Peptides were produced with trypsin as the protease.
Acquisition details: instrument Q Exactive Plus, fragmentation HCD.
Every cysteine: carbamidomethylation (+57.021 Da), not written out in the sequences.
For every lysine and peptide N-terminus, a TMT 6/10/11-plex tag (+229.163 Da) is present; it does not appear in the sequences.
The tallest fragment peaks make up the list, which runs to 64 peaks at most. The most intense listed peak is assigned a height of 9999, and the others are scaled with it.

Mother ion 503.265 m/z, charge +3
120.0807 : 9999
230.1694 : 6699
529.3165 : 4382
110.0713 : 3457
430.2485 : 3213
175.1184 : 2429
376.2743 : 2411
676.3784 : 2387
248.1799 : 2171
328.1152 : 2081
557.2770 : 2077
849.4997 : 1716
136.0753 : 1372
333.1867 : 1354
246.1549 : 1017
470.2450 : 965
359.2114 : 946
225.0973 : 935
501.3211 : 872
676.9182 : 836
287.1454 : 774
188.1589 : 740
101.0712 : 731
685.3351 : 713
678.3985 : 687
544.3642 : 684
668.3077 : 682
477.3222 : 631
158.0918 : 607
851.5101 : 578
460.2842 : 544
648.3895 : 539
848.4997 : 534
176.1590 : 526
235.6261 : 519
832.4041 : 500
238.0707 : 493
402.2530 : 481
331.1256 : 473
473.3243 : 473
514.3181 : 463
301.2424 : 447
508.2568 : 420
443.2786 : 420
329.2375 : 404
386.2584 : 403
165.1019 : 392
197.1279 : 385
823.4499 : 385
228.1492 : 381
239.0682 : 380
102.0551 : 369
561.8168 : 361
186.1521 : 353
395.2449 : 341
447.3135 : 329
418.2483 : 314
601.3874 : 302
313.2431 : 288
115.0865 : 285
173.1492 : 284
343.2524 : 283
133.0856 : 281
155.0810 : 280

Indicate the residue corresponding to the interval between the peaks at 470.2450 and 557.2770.
A residue mass of 87.0320, that of serine (S), matches the observed gap of 87.0320.

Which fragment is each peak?
175.1184 (y1 +R), 246.1549 (y2 +A), 333.1867 (y3 +S), 470.2450 (y4 +H), 235.6261 (y4++), 557.2770 (y5 +S), 685.3351 (y6 +Q), 832.4041 (y7 +F), 359.2114 (b1 +E), 430.2485 (b2 +A), 529.3165 (b3 +V), 676.3784 (b4 +F), 823.4499 (b5 +F), 158.0918 (y1-NH3), 668.3077 (y6-NH3), 402.2530 (a2), 501.3211 (a3), 648.3895 (a4), 225.0973 (int SH), 101.0712 (Imm-Q), 102.0551 (Imm-E), 110.0713 (Imm-H), 120.0807 (Imm-F), 230.1694 (intact tag)

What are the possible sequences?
{"EAVFFQSHSAR": 0.99}

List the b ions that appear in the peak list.
b1, b2, b3, b4 and b5.